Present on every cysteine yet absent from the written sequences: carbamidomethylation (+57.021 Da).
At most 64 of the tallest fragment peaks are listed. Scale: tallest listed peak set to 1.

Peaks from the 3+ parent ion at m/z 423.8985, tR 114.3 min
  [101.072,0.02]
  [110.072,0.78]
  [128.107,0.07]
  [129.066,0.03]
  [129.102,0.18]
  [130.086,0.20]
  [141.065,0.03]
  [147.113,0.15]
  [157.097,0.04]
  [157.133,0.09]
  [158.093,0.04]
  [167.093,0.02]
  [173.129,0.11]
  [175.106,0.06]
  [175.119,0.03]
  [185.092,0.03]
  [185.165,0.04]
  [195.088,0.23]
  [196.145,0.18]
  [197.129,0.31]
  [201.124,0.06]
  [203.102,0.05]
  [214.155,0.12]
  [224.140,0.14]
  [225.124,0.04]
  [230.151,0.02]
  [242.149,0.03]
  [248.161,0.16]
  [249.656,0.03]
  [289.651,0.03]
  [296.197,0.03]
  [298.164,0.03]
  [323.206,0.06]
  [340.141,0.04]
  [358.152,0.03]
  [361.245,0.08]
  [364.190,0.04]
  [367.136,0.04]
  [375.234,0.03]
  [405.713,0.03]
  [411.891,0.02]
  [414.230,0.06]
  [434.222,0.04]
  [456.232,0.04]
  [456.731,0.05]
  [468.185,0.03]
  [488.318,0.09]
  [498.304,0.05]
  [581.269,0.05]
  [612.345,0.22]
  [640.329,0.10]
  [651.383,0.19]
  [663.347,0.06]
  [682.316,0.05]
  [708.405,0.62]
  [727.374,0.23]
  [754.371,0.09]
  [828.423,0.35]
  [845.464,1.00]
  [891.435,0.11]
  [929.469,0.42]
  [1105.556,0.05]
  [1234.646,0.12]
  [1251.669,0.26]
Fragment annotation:
- 147.113: y1
- 248.161: y2
- 361.245: y3
- 498.304: y4
- 249.656: y4^2
- 612.345: y5
- 727.374: y6
- 364.190: y6^2
- 828.423: y7
- 929.469: y8
- 242.149: b2
- 129.102: y1-H2O
- 130.086: y1-NH3
- 230.151: y2-H2O
- 298.164: y5-NH3^2
- 405.713: y7-H2O^2
- 456.232: y8-H2O^2
- 224.140: b2-H2O
- 225.124: b2-NH3
- 323.206: b3-H2O
- 640.329: b6-H2O
- 754.371: b7-H2O
- 891.435: b8-H2O
- 1105.556: b10-H2O
- 101.072: a1
- 214.155: a2
- 173.129: internal VT-CO
- 175.106: internal TT-CO
- 185.092: internal TT-H2O
- 201.124: internal VT
- 203.102: internal TT
- 367.136: internal DNH
- 468.185: internal TDNH
- 110.072: imm(H)
First choice: QLVTTDNHITK (confident)
Mods: none; Molecular formula: C54H92N16O19; Monoisotopic mass: 1268.6725 Da; Backbone bonds with an ion: 9 of 10; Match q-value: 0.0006; Neutral mass: 1268.674 Da; Residues whose order the peaks leave open: Q1-L2
Another precursor seems to contribute: HGYILSR (2+, m/z 423.24): y1 175.119, b2 195.088, b3 358.152, y3 375.234, y4 488.318, y5 651.383, y6 708.405

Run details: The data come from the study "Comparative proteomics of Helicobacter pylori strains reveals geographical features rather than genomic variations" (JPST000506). For digestion, trypsin was used.